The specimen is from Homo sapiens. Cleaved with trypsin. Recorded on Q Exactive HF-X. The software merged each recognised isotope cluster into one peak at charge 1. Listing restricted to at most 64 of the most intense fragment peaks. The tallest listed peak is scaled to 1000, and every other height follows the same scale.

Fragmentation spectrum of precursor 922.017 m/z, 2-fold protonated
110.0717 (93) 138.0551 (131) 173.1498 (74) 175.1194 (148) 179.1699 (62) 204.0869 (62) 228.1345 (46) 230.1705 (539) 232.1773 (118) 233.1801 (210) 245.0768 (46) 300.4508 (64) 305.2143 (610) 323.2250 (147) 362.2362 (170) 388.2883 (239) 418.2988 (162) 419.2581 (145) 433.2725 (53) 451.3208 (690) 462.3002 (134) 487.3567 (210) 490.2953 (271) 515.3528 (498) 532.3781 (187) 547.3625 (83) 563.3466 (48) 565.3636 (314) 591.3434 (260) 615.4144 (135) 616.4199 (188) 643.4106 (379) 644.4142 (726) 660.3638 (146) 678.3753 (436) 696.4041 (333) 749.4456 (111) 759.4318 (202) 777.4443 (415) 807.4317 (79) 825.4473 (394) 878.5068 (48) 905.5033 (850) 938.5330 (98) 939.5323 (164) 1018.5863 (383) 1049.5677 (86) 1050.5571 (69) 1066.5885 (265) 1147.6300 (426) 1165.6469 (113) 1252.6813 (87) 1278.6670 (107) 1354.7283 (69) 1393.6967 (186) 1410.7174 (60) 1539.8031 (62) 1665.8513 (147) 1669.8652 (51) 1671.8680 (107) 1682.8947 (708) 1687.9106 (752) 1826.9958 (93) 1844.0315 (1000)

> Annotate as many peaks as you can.
228.1345 is int VQ, 305.2143 is cleaved tag, 362.2362 is b1, 419.2581 is b2, 451.3208 is y1, 462.3002 is a3, 490.2953 is b3, 563.3466 is a4, 565.3636 is y2, 591.3434 is b4, 660.3638 is b5-H2O, 678.3753 is b5, 696.4041 is y3, 749.4456 is a6, 759.4318 is b6-H2O, 777.4443 is b6, 807.4317 is y4-H2O, 825.4473 is y4, 905.5033 is b7, 938.5330 is y5, 1018.5863 is b8, 1049.5677 is y6-NH3, 1066.5885 is y6, 1147.6300 is b9, 1252.6813 is y8, 1278.6670 is b10

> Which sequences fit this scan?
[TMTpro]-GGATSVQIEMNK[TMTpro] (confidence 99%)

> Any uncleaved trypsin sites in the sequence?
No, none.

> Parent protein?
Myosin-6 (MYH6, P13533), residues 1156 to 1167; number of other genes with the same peptide: 1.

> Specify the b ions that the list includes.
b1, b2, b3, b4, b5, b6, b7, b8, b9 and b10.